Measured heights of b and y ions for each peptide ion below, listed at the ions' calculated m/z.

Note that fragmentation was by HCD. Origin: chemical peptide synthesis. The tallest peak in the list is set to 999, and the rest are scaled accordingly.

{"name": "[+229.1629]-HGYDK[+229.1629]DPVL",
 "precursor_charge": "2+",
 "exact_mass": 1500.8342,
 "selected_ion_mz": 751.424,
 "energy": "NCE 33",
 "peaks": {"328.223": [20, "y3"],"367.229": [80, "b1"],"424.251": [20, "b2"],"530.303": [30, "b5++"],"587.314": [80, "b3"],"587.816": [999, "b6++"],"636.343": [30, "b7++"],"685.877": [150, "b8++"],"702.341": [80, "b4"],"800.508": [50, "y5"],"1135.620": [40, "y8"],"1174.626": [10, "b6"]}}

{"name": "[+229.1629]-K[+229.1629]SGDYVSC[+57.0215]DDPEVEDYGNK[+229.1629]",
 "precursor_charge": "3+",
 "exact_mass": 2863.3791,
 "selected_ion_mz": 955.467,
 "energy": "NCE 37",
 "peaks": {"294.218": [20, "b1++"],"337.734": [20, "b2++"],"366.244": [10, "b3++"],"376.276": [190, "y1"],"423.758": [999, "b4++"],"490.319": [130, "y2"],"505.290": [360, "b5++"],"547.340": [380, "y3"],"554.824": [270, "b6++"],"587.428": [80, "b1"],"598.340": [140, "b7++"],"640.322": [30, "y9++"],"674.460": [20, "b2"],"678.355": [50, "b8++"],"710.403": [430, "y4"],"731.482": [10, "b3"],"735.869": [300, "b9++"],"793.382": [819, "b10++"],"825.430": [250, "y5"],"841.908": [60, "b11++"],"846.509": [220, "b4"],"906.430": [130, "b12++"],"954.473": [260, "y6"],"955.964": [20, "b13++"],"1009.572": [90, "b5"],"1020.485": [10, "b14++"],"1053.541": [120, "y7"],"1077.999": [20, "b15++"],"1108.640": [80, "b6"],"1182.584": [40, "y8"],"1195.672": [30, "b7"],"1279.637": [150, "y9"],"1355.703": [10, "b8"],"1394.664": [20, "y10"],"1470.730": [30, "b9"],"1585.757": [50, "b10"]}}

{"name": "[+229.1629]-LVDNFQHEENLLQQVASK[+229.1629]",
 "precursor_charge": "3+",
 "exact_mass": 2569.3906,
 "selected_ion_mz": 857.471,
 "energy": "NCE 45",
 "peaks": {"343.254": [659, "b1"],"376.276": [559, "y1"],"442.323": [320, "b2"],"463.308": [450, "y2"],"534.345": [500, "y3"],"542.293": [270, "b7++"],"557.350": [919, "b3"],"558.353": [200, "y8++"],"606.814": [280, "b8++"],"633.413": [280, "y4"],"671.393": [999, "b4"],"728.357": [110, "b10++"],"761.472": [100, "y5"],"818.461": [599, "b5"],"889.530": [60, "y6"],"946.520": [849, "b6"],"1002.615": [30, "y7"],"1083.578": [40, "b7"]}}

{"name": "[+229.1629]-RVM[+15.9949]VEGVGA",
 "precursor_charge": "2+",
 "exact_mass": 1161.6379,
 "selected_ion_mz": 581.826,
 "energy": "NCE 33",
 "peaks": {"147.076": [559, "y2"],"246.145": [90, "y3"],"303.166": [50, "y4"],"366.225": [30, "b4++"],"386.271": [80, "b1"],"430.747": [500, "b5++"],"432.209": [40, "y5"],"459.257": [569, "b6++"],"485.340": [30, "b2"],"508.792": [999, "b7++"],"531.277": [10, "y6"],"537.302": [619, "b8++"],"632.375": [30, "b3"],"731.444": [20, "b4"],"860.486": [60, "b5"],"917.508": [140, "b6"],"1016.576": [100, "b7"],"1073.598": [10, "b8"]}}